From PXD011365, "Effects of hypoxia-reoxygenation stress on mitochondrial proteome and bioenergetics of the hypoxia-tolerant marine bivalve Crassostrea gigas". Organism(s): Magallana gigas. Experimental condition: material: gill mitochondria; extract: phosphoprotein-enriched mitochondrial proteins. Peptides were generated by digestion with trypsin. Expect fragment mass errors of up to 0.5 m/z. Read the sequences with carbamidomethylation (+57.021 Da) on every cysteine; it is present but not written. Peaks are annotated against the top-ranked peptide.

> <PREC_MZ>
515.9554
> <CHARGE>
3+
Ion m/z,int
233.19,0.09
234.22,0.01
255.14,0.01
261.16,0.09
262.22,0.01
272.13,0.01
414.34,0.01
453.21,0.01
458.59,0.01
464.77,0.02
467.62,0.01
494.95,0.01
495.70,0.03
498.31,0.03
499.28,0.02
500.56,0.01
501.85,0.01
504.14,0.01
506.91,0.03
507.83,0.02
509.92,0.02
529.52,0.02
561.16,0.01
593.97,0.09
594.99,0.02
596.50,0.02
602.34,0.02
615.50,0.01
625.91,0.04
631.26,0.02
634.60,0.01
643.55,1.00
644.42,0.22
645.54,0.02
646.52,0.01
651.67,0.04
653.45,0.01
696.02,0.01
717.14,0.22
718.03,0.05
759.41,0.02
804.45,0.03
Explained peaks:
y11 2+	593.97
y12 2+ +V	643.55
y13 2+ +F	717.14
b2 +IF	261.16
a2	233.19
Candidate sequences: {"IFVEEGTKDIPIGK": "99%"}
Molecular formula: C71H116N16O22; Precursor error: -0.4 ppm; Bonds covered: 3 of 13; Stretches of unproven order: E4-K14